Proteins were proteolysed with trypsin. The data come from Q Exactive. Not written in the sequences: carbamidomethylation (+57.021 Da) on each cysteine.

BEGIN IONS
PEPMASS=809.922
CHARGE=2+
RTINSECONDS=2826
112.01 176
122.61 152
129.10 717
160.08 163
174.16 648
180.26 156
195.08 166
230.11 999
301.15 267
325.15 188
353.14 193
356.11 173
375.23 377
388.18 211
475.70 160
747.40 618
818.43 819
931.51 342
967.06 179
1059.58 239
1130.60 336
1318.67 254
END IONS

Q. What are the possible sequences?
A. {"TQASTAQIAGTVDSLR": "99%"}

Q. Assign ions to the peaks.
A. 375.23 y3, 747.40 y7, 818.43 y8, 931.51 y9, 1059.58 y10, 1130.60 y11, 230.11 b2, 301.15 b3, 388.18 b4

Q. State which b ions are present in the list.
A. b2, b3 and b4.